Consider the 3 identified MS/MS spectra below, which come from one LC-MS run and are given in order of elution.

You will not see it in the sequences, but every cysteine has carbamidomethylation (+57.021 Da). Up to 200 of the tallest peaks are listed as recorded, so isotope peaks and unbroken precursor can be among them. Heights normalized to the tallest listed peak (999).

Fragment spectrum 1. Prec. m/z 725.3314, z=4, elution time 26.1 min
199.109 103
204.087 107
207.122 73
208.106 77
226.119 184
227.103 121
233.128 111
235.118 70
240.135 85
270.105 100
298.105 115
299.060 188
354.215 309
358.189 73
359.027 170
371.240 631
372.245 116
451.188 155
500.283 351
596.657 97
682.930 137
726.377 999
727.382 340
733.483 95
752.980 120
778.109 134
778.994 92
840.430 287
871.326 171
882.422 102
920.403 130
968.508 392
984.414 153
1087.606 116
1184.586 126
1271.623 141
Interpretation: PSHEM(ox)TDGLVEGEAGTSSEKNPEEPVR - probable, 90%
Intensity explained: 45%
Bond coverage: 9 of 26
Protein: Solute carrier family 12 member 3 (SLC12A3, P55017)
Peak labels: 199.109 = internal PE-CO; 227.103 = internal PE; 354.215 = y3-NH3; 371.240 = y3; 372.245 = y3 13C; 451.188 = b4; 500.283 = y4; 840.430 = y7; 871.326 = b8; 968.508 = y8; 984.414 = b9; 1184.586 = y10; 1271.623 = y11

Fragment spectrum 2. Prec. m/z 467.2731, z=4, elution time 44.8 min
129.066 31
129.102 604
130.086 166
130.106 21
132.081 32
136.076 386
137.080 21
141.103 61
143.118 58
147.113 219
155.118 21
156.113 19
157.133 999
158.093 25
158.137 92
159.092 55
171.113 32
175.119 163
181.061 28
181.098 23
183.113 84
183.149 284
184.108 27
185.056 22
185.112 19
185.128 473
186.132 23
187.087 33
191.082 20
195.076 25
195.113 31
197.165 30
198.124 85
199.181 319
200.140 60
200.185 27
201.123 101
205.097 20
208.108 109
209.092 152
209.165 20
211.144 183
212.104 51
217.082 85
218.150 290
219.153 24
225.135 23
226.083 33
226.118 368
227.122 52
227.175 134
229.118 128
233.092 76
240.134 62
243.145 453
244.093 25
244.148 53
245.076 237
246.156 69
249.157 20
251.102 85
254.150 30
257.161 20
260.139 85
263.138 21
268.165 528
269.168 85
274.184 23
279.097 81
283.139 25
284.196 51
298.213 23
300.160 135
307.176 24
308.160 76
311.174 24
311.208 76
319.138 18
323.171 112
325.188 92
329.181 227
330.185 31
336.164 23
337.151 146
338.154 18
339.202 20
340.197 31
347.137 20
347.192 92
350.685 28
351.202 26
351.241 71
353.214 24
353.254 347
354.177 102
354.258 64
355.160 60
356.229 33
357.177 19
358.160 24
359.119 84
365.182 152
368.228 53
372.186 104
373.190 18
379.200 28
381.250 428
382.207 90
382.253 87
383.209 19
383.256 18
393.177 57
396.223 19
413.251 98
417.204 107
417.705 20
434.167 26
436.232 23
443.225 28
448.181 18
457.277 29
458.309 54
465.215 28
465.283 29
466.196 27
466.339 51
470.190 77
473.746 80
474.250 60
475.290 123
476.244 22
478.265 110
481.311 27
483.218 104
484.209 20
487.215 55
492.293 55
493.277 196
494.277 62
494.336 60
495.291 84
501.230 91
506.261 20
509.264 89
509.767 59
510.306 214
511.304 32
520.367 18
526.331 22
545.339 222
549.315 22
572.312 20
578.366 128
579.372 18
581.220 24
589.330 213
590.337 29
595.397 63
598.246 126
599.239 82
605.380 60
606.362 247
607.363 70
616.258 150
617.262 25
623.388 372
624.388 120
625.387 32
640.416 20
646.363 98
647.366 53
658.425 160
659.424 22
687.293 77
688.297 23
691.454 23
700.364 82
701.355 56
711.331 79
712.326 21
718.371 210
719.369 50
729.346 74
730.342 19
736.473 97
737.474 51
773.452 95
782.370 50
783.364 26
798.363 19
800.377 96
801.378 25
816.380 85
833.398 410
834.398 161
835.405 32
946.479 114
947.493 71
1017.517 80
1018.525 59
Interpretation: KNPLGLIIALDENKEAK - secure, 99%
Intensity explained: 47%
Bond coverage: 14 of 16
Protein: Maltase-glucoamylase (MGAM, O43451)
Peak labels: 129.102 = y1-H2O; 130.086 = y1-NH3; 130.106 = y1-H2O 13C; 147.113 = y1; 200.140 = y2-H2O; 201.123 = y2-NH3; 218.150 = y2; 219.153 = y2 13C; 225.135 = b2-H2O; 226.118 = b2-NH3; 227.122 = b2-NH3 13C; 243.145 = b2; 244.148 = b2 13C; 268.165 = internal PLG; 269.168 = internal PLG 13C; 284.196 = internal LGL; 298.213 = internal IIA; 323.171 = b3-NH3; 325.188 = internal NPL; 329.181 = y3-H2O; 330.185 = y3-H2O 13C; 340.197 = b3; 347.192 = y3; 350.685 = y6-H2O++; 354.177 = internal ENK-H2O; 358.160 = internal LDE; 359.119 = internal DEN; 372.186 = internal ENK; 373.190 = internal ENK 13C; 381.250 = internal PLGL; 382.207 = internal NPLG; 382.253 = internal PLGL 13C; 383.209 = internal NPLG 13C; 383.256 = internal PLGL 13C2; 417.204 = y7++; 417.705 = y7++ 13C; 443.225 = internal NKEA; 457.277 = y4-H2O; 473.746 = y8++; 474.250 = y8++ 13C; 475.290 = y4; 487.215 = internal DENK; 492.293 = b5-H2O; 493.277 = b5-NH3; 494.277 = b5-NH3 13C; 494.336 = internal PLGLI; 501.230 = internal ENKE; 509.264 = y9++; 509.767 = y9++ 13C; 510.306 = b5; 589.330 = y5; 590.337 = y5 13C; 595.397 = a6; 605.380 = b6-H2O; 606.362 = b6-NH3; 607.363 = b6-NH3 13C; 623.388 = b6; 624.388 = b6 13C; 625.387 = b6 13C2; 700.364 = y6-H2O; 718.371 = y6; 719.369 = y6 13C; 736.473 = b7; 737.474 = b7 13C; 816.380 = y7-NH3; 833.398 = y7; 834.398 = y7 13C; 835.405 = y7 13C2; 946.479 = y8; 1017.517 = y9; 1018.525 = y9 13C

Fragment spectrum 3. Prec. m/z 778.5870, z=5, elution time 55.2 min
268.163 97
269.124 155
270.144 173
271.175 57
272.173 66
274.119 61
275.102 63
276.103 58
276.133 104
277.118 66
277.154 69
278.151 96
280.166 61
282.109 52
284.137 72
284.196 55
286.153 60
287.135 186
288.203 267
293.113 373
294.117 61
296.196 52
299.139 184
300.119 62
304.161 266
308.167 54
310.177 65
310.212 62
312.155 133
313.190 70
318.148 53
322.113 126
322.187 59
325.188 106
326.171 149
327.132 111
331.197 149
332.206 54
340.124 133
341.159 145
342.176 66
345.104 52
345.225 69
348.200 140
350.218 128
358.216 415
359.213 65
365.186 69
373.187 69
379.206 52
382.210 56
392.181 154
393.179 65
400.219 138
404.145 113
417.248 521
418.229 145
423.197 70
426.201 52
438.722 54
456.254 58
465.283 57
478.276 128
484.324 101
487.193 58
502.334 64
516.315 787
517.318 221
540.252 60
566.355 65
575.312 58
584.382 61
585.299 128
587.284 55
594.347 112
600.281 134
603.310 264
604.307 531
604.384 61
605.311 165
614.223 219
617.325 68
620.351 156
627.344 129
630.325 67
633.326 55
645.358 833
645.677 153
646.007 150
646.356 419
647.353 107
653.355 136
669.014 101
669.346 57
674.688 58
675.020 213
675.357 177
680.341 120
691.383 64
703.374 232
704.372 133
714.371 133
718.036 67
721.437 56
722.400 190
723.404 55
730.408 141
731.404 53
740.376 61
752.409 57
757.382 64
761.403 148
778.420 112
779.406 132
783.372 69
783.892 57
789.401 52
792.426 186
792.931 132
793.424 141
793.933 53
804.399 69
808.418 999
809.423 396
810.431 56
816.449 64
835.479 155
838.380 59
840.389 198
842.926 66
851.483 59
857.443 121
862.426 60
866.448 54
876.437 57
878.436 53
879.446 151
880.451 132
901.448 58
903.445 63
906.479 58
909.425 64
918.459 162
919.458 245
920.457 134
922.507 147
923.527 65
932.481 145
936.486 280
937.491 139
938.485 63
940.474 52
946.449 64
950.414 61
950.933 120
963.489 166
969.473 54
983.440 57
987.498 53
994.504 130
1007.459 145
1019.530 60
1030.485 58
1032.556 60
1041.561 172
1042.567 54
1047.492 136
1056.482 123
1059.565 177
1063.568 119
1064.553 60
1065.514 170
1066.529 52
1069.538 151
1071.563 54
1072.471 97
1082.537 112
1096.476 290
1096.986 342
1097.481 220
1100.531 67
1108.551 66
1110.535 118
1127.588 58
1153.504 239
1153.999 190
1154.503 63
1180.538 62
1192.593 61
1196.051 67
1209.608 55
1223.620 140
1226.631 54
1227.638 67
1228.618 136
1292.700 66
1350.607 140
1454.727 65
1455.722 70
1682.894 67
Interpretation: MILVHQLSHPWGIAVHDSFLYYTDEQYEVIER - secure, 99%
Intensity explained: 39%
Bond coverage: 19 of 31
Protein: Low-density lipoprotein receptor-related protein 2 (LRP2, P98164)
Peak labels: 284.196 = internal IAV; 286.153 = y2-H2O; 287.135 = y2-NH3; 304.161 = y2; 322.113 = internal HDS-H2O; 340.124 = internal HDS; 341.159 = internal PWG; 350.218 = internal LVH; 358.216 = b3; 379.206 = internal HQL; 392.181 = internal YEV; 400.219 = y3-NH3; 417.248 = y3; 423.197 = internal AVHD; 478.276 = internal LVHQ; 487.193 = internal HDSF; 516.315 = y4; 517.318 = y4 13C; 587.284 = internal FLYY; 594.347 = b5; 627.344 = y5-H2O; 645.358 = y5; 645.677 = b17+++; 646.007 = b17+++ 13C; 646.356 = y5 13C; 674.688 = b18+++; 722.400 = b6; 723.404 = b6 13C; 761.403 = b20+++; 792.426 = b14++; 792.931 = b14++ 13C; 808.418 = y6; 809.423 = y6 13C; 810.431 = y6 13C2; 835.479 = b7; 918.459 = y7-H2O; 919.458 = y7-NH3; 920.457 = y7-NH3 13C; 922.507 = b8; 936.486 = y7; 937.491 = y7 13C; 1041.561 = b9-H2O; 1042.567 = b9-H2O 13C; 1047.492 = y8-H2O; 1059.565 = b9; 1065.514 = y8; 1180.538 = y9; 1682.894 = b15

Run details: The sample was sourced from Homo sapiens. Sample conditions: material: urinary exosomes. Proteins were proteolysed with trypsin. Fragmentation = HCD.